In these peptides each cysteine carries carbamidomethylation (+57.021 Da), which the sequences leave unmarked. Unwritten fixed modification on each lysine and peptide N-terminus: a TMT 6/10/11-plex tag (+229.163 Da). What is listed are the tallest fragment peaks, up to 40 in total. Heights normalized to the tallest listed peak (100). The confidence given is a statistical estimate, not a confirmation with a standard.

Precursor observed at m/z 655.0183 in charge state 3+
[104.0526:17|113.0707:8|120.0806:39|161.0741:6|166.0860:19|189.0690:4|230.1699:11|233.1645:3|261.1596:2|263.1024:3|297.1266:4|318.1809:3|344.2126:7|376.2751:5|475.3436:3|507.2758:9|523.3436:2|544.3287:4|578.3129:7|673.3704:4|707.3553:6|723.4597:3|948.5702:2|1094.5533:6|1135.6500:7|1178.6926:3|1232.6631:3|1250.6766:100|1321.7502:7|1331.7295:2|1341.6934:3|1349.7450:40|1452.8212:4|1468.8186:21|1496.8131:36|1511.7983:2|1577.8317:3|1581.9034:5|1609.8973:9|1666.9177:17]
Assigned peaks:
m/z 166.0860: y1
m/z 297.1266: y2
m/z 344.2126: b1
m/z 507.2758: b2
m/z 578.3129: b3
m/z 707.3553: b4
m/z 1135.6500: b6
m/z 1250.6766: b7
m/z 1349.7450: b8
m/z 1496.8131: b9
m/z 1609.8973: b10
m/z 1666.9177: b11
m/z 1232.6631: b7-H2O
m/z 1331.7295: b8-H2O
m/z 1321.7502: a8
m/z 1468.8186: a9
m/z 1581.9034: a10
m/z 161.0741: internal GM-CO
m/z 189.0690: internal GM
m/z 233.1645: internal FL-CO
m/z 261.1596: internal FL
m/z 318.1809: internal FLG
m/z 544.3287: internal AKD
m/z 673.3704: internal EAKD
m/z 104.0526: immonium M
m/z 120.0806: immonium F
m/z 230.1699: tag ion
Plausible peptides: {"NYAEAKDVFLGMF": "very strong, 99%"}
Chemical formula: C86[13C]8H141N17[15N]2O24S | Theoretical neutral mass: 1962.0327 Da | Error: +0.2 ppm | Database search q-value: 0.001 | Source protein: Albumin (ALB, P02768) | Protein positions: 342-354 | Measured neutral mass: 1962.033 Da | Residues the ladder does not order: A5-K6

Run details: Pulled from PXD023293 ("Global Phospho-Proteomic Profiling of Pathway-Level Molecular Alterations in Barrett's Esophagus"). The sample was obtained from Homo sapiens. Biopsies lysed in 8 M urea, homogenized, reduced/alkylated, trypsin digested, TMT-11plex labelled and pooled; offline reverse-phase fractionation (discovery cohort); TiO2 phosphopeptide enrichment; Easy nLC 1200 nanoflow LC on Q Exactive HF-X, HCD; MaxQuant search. Enzymatic digestion was performed using trypsin. Spectra were acquired on Q Exactive HF-X. Charge deconvolution was applied to those fragments whose charge was readable.